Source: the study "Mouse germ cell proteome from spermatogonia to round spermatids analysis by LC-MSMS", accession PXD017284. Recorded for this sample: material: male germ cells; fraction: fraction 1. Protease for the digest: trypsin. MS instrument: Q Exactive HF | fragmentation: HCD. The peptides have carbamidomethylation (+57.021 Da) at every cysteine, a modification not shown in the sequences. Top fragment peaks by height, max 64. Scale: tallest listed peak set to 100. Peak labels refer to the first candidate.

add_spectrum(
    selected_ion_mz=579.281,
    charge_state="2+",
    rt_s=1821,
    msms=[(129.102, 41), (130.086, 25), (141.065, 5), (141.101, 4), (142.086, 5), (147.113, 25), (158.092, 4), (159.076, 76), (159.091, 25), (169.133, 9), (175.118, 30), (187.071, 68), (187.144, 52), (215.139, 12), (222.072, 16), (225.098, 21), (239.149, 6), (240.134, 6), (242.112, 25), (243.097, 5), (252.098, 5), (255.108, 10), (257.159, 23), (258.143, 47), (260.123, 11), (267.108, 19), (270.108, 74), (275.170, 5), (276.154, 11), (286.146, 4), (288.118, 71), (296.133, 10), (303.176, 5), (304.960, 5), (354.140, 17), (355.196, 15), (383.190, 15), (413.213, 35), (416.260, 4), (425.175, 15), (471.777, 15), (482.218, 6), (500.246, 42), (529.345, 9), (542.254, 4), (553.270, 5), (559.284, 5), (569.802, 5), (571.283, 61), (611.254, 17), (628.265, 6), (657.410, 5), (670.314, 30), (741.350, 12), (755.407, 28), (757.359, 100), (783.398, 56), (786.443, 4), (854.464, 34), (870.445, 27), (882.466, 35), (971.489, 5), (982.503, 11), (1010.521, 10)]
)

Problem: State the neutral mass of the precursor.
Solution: First m/z − 1.00728, then × 2: 1156.547 Da.

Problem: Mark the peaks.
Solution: {"y1 +K": 147.113, "y2 +E": 276.154, "y3 +H": 413.213, "y4 +S": 500.246, "y5 +A": 571.283, "y5^2": 286.146, "y6 +W": 757.359, "y7 +L": 870.445, "y8 +T": 971.489, "b2 +DA": 187.071, "b3 +T": 288.118, "y1-H2O": 129.102, "y1-NH3": 130.086, "y2-H2O": 258.143, "y5-H2O": 553.270, "b3-H2O": 270.108, "b4-H2O": 383.190, "a2": 159.076, "a3": 260.123, "internal-TL-CO": 187.144, "internal-TL": 215.139, "internal-SH": 225.098, "internal-HE": 267.108, "internal-ASH": 296.133, "internal-SHE": 354.140, "internal-ASHE": 425.175, "imm(W)": 159.091}

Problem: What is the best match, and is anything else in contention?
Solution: DATLWASHEK
Probability correct: 99%

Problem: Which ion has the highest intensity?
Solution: Peak m/z 757.359 -> y6: the last 6 residues (WASHEK), charge 1+.

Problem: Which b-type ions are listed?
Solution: b2 and b3.